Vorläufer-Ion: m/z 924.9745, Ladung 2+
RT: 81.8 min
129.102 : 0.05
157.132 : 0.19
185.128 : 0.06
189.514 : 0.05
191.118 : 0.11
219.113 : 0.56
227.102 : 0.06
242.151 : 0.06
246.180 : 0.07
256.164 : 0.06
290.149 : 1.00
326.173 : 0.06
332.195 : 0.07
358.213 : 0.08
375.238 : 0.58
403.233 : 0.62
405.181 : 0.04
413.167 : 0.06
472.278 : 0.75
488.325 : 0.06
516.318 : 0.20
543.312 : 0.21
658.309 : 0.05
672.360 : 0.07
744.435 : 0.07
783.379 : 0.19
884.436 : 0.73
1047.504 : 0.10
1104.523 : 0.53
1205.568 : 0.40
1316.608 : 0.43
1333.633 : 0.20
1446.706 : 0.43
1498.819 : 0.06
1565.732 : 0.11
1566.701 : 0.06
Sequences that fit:
* FAAIIQTGYPDEAPEVK [confident, 99%]
Explained intensity: 91%; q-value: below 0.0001; Taxon: Bacillus subtilis; Precursor neutral mass: 1847.934 Da; Order taken from the database: F1-A2, P10-D11, P14-E15, V16-K17
Fragment annotation:
y1-H2O: 129.102
internal-AI-CO: 157.132
internal-AI: 185.128
a2: 191.118
b2: 219.113
internal-PE: 227.102
internal-IQ: 242.151
y2: 246.180
internal-AAI: 256.164
b3: 290.149
internal-PEV: 326.173
a4: 375.238
b4: 403.233
internal-PDEA: 413.167
y4: 472.278
a5: 488.325
b5: 516.318
y5: 543.312
y12-H2O²⁺: 658.309
y6: 672.360
y8: 884.436
y9: 1047.504
y10: 1104.523
y11: 1205.568
y12-NH3: 1316.608
y12: 1333.633
y13: 1446.706

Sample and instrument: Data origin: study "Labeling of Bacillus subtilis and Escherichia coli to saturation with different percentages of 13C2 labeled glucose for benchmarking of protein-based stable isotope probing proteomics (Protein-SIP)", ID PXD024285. The study's record names Escherichia coli and Bacillus subtilis subsp. subtilis 6051-HGW. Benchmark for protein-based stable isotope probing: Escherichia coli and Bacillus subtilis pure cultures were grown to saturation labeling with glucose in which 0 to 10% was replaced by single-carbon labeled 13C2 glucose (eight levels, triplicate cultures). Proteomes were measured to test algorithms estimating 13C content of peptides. Protease for the digest: trypsin. Acquired on Q Exactive Plus with HCD.